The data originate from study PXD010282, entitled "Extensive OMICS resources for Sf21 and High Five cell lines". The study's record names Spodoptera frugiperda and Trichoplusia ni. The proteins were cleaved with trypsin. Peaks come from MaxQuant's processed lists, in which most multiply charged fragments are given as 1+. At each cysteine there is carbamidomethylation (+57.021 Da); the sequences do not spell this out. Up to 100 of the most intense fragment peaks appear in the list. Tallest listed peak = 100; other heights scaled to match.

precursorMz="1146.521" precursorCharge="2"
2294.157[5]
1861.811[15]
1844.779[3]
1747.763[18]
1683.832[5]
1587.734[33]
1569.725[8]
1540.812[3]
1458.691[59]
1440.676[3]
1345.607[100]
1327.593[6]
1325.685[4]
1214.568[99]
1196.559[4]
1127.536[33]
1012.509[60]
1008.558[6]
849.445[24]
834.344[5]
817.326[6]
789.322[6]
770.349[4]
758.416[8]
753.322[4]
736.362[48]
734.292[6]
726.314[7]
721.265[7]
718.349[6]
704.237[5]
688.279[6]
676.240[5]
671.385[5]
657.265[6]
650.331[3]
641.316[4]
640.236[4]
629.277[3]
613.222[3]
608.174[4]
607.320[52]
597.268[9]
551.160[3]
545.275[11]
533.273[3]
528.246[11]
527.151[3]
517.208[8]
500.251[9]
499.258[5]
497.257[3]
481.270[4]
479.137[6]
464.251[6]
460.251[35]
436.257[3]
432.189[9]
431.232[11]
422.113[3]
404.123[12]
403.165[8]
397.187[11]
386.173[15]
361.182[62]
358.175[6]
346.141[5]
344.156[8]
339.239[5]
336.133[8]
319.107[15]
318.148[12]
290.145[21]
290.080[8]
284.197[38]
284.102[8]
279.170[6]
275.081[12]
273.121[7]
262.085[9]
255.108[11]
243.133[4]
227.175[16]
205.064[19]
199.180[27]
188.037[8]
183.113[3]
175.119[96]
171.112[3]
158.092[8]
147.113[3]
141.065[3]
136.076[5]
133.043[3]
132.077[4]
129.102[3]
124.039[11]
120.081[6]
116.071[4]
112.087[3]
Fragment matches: 112.087 is imm R-NH3 | 120.081 is imm F | 133.043 is imm C(cam) | 136.076 is imm Y | 158.092 is y1-NH3 | 171.112 is int(LG) | 175.119 is y1 | 199.180 is a2 | 205.064 is int(GM[Oxidation]) | 227.175 is b2 | 243.133 is int(EL) | 262.085 is int(M[Oxidation]N) | 273.121 is y2-NH3 | 275.081 is int(NC) | 284.197 is b3 | 290.080 is int(CE) | 290.145 is y2 | 318.148 is int(LGM[Oxidation]) | 319.107 is int(GM[Oxidation]N) | 344.156 is y3-NH3 | 361.182 is y3 | 403.165 is int(CEL) | 404.123 is int(NCE) | 422.113 is int(M[Oxidation]NC) | 431.232 is b4 | 432.189 is int(LGM[Oxidation]N) | 460.251 is y4 | 479.137 is int(GM[Oxidation]NC) | 517.208 is int(NCEL) | 528.246 is b5-NH3 | 545.275 is b5 | 551.160 is int(M[Oxidation]NCE) | 607.320 is y5 | 688.279 is b6-NH3 | 718.349 is y6-H2O | 736.362 is y6 | 770.349 is b7-CH4SO | 817.326 is b7-NH3 | 834.344 is b7 | 849.445 is y7 | 1012.509 is y8 | 1127.536 is y9 | 1196.559 is y10-H2O | 1214.568 is y10 | 1327.593 is y11-H2O | 1345.607 is y11 | 1440.676 is y12-H2O | 1458.691 is y12 | 1569.725 is y13-H2O | 1587.734 is y13 | 1747.763 is y14 | 1844.779 is y15-NH3 | 1861.811 is y15
Putative peptide: LLGM[Oxidation]NCELMSDYIEFVADR [99%]
Mods: oxidation on M4 | Cleavages seen: 17 of 18 | Neutral mass: 2291.027 Da | Order not shown by the fragments: none